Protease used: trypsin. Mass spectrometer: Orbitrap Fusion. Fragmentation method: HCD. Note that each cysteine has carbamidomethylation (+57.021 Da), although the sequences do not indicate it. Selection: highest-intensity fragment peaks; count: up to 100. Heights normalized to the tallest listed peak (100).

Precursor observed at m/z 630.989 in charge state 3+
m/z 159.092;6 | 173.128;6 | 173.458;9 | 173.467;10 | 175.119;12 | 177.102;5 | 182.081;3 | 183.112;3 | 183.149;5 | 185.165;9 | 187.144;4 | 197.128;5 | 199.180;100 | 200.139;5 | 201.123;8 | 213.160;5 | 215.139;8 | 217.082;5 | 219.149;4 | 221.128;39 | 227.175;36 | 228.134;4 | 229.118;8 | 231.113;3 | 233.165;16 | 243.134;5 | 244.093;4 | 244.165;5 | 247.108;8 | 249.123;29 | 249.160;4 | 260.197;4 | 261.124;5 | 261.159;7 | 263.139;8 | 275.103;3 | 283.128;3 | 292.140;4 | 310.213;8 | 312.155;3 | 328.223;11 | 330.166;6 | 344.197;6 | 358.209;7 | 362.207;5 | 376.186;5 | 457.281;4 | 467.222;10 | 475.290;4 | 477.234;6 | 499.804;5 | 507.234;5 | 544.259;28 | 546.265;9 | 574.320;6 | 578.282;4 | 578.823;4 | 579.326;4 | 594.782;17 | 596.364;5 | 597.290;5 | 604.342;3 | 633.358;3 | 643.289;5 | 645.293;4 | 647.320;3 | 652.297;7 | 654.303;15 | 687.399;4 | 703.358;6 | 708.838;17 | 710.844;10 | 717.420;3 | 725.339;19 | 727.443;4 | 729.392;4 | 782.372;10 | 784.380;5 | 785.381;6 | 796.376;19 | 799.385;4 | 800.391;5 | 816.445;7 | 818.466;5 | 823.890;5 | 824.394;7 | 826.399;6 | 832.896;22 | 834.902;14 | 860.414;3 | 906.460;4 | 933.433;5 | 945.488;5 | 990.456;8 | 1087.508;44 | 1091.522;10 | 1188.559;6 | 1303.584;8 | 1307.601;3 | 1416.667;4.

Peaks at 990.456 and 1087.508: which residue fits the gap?
A difference of 97.052 is observed; it matches proline (P), residue mass 97.053.

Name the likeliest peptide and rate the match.
LITFLDTPGHAAFSNMR (confidence 99%)

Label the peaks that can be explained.
175.12 is y1+; 187.14 is int IT-CO; 197.13 is int IT-H2O; 199.18 is a2+; 201.12 is int LD-CO; 215.14 is int IT; 217.08 is int DT; 221.13 is int TF-CO; 227.18 is b2+; 229.12 is int LD; 231.11 is int TF-H2O; 233.17 is int FL-CO; 249.12 is int TF; 261.16 is int FL; 292.14 is int PGH; 310.21 is b3-H2O+; 312.16 is int LDT-H2O; 328.22 is b3+; 330.17 is int LDT; 344.20 is int ITF-H2O; 362.21 is int ITF; 376.19 is int FLD; 457.28 is b4-H2O+; 467.22 is y8++; 475.29 is b4+; 477.23 is int TFLD; 507.23 is y4+; 544.26 is y10++; 594.78 is y11++; 643.29 is y12-H2O++; 652.30 is y12++; 654.30 is y5+; 708.84 is y13++; 725.34 is y6+; 782.37 is y14++; 796.38 is y7+; 823.89 is y15-H2O++; 824.39 is y15-H2O++ isotope; 832.90 is y15++; 933.43 is y8+; 990.46 is y9+; 1087.51 is y10+; 1188.56 is y11+; 1303.58 is y12+; 1416.67 is y13+

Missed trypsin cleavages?
No missed sites.

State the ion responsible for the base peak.
The m/z 199.180 peak is a2+, meaning the first 2 residues (LI), charge 1+, minus CO.

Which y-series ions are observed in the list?
y1, y4, y5, y6, y7, y8, y9, y10, y11, y12, y13, y14 and y15.

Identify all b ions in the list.
b2, b3 and b4.